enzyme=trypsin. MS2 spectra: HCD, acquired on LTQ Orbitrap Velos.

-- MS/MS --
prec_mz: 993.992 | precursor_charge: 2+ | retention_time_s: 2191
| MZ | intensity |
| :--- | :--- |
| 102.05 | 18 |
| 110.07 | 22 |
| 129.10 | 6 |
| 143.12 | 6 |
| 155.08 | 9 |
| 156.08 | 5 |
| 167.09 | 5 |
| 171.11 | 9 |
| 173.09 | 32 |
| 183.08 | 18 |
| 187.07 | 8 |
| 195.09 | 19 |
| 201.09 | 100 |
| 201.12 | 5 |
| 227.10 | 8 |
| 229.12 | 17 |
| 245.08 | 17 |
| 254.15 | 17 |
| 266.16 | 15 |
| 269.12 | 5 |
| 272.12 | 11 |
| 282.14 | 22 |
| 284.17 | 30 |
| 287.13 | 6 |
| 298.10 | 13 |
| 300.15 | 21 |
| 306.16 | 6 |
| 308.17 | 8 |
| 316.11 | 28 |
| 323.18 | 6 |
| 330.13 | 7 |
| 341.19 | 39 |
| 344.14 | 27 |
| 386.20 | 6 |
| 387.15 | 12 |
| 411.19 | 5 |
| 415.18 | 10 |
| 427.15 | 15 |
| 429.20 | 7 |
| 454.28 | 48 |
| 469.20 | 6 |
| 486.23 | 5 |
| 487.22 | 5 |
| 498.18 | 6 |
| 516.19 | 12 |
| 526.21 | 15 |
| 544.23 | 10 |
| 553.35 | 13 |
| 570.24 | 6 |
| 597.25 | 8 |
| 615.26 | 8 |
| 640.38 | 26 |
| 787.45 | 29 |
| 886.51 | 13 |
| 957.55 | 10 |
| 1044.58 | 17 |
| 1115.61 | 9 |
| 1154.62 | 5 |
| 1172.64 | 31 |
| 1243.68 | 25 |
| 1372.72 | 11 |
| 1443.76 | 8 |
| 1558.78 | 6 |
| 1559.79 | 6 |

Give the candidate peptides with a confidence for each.
#1 EAVEDAEAGASAVFSVLGHK, 99%

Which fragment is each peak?
a1 102.05
immonium H 110.07
y1-H2O 129.10
AV-CO internal 143.12
GH-CO internal 167.09
AV internal 171.11
a2 173.09
b2-H2O 183.08
DA internal 187.07
GH internal 195.09
b2 201.09
VE-CO internal 201.12
VE internal 229.12
ED internal 245.08
y2-H2O 266.16
AEA internal 272.12
b3-H2O 282.14
y2 284.17
AGAS internal 287.13
EDA-H2O internal 298.10
b3 300.15
LGH internal 308.17
EDA internal 316.11
y3-H2O 323.18
y3 341.19
VED internal 344.14
DAEA internal 387.15
b4-H2O 411.19
AVED internal 415.18
b4 429.20
y4 454.28
b5-H2O 526.21
b5 544.23
y5 553.35
b6-H2O 597.25
b6 615.26
y6 640.38
y7 787.45
y8 886.51
y9 957.55
y10 1044.58
y11 1115.61
y12 1172.64
y13 1243.68
y14 1372.72
y15 1443.76
y16 1558.78
y16 13C 1559.79

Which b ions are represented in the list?
b2, b3, b4, b5 and b6.

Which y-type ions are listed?
y2, y3, y4, y5, y6, y7, y8, y9, y10, y11, y12, y13, y14, y15 and y16.

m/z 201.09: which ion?
At m/z 201.09: b2, corresponding to the first 2 residues (EA), charge 1+.